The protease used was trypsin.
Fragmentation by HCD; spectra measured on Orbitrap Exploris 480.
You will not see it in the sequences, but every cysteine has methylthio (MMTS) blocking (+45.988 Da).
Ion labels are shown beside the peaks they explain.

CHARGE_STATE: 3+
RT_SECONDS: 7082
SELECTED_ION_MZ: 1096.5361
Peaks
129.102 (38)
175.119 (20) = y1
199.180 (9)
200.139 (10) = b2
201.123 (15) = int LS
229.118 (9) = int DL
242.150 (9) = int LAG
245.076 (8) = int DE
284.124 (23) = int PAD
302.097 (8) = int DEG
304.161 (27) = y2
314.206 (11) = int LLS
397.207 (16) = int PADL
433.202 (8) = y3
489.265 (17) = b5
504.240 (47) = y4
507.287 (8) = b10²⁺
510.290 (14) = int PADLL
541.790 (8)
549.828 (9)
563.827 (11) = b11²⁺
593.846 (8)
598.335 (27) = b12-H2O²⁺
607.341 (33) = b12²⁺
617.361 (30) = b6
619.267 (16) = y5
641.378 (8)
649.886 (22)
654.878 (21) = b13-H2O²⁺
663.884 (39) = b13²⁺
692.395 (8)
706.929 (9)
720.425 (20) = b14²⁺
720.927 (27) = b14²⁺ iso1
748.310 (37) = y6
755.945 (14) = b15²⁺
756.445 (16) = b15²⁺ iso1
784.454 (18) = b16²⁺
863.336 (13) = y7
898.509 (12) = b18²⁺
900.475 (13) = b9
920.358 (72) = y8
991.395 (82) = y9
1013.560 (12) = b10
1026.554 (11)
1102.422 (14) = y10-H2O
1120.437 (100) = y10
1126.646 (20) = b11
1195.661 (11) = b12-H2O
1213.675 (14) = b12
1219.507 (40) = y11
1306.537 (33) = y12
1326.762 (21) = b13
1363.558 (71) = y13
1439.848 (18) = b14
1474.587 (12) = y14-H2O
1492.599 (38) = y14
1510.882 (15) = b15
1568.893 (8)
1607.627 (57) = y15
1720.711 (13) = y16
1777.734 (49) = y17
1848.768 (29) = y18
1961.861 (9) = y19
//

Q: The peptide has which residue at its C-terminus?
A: R, arginine.

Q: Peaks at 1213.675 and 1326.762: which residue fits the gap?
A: Gap 113.087: leucine or isoleucine (L/I), residue mass 113.084.

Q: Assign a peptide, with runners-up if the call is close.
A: KATSTKPADLLSLLAGLDEGSVEAGDEDAEER
Assignment confidence: secure

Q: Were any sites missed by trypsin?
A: 1, C-terminal to K1.

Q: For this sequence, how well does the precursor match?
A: Error -5.7 ppm vs. calculated m/z 1096.5424.

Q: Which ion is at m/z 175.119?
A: The peak at m/z 175.119 is assigned to y1, which represents the last residue (R), charge 1+.